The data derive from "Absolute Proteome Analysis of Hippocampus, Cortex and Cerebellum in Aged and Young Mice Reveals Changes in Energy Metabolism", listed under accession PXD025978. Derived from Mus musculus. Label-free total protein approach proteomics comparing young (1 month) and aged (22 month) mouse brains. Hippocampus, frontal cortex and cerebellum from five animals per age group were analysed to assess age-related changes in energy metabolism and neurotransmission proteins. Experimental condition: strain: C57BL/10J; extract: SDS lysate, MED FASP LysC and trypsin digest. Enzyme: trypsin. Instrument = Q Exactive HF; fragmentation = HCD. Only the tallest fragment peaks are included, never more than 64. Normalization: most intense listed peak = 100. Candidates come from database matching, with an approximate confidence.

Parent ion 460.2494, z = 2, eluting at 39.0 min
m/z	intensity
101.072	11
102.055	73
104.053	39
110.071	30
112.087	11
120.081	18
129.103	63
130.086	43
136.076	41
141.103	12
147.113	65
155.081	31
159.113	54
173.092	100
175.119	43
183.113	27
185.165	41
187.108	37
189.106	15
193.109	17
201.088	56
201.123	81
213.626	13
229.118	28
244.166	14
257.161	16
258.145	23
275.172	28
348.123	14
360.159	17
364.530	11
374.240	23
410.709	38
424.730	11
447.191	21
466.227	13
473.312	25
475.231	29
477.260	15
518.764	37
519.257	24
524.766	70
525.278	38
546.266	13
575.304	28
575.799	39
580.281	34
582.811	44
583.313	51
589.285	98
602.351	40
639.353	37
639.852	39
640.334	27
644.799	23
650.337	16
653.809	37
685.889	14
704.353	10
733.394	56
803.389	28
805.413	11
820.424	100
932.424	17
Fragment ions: 101.072 -> immonium Q, 102.055 -> immonium E, 104.053 -> immonium M, 129.103 -> y1-H2O, 130.086 -> y1-NH3, 147.113 -> y1, 159.113 -> a2, 187.108 -> b2, 257.161 -> y2-H2O, 258.145 -> y2-NH3, 275.172 -> y2, 348.123 -> int SME, 360.159 -> int MEV, 374.240 -> y3, 447.191 -> b4, 473.312 -> y4, 602.351 -> y5, 733.394 -> y6, 820.424 -> y7
Assignment: VSMEVVQK - high, 99%
Elemental formula: C39H70N10O13S; Precursor mass error: -0.2 ppm; Backbone bonds with an ion: 7 of 7; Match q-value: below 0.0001; Source protein: Quinone oxidoreductase-like protein 1 (Cryzl1, Q921W4); Position in protein: 330-337; Taxon: Mus musculus